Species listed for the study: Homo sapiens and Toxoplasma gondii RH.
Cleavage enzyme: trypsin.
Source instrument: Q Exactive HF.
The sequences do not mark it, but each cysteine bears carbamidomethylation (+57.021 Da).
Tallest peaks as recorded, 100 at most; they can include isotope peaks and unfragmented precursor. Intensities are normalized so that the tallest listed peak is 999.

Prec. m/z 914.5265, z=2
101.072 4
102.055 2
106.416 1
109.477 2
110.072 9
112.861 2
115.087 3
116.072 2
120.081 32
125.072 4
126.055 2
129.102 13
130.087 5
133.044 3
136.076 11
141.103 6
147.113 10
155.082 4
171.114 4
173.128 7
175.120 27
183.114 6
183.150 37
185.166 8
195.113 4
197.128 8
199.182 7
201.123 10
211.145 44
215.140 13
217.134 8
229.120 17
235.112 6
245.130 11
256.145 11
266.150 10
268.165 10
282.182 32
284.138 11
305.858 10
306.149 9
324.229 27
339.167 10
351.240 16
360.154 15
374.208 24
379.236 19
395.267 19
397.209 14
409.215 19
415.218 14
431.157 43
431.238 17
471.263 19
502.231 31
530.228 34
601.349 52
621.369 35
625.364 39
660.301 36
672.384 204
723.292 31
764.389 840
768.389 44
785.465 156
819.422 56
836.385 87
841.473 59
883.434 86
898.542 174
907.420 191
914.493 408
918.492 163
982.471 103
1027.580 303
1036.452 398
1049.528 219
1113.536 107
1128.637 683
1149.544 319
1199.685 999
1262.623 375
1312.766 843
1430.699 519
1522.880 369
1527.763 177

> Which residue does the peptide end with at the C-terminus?
It is arginine (R).

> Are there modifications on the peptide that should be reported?
No, none to report.

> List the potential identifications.
TGFPILATEILANNVVR 99%

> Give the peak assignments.
1199.685 y11, 1312.766 y12, 1128.637 y10, 1522.880 y14, 1027.580 y9, 672.384 y6, 898.542 y8, 785.465 y7, 601.349 y5, 211.145 internal PI, 183.150 internal PI-CO, 120.081 Imm-F, 324.229 internal PIL, 175.120 y1, 395.267 internal PILA, 415.218 internal LATE, 245.130 internal FP, 306.149 b3, 217.134 internal FP-CO, 102.055 Imm-E

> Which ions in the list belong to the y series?
y1, y5, y6, y7, y8, y9, y10, y11, y12 and y14.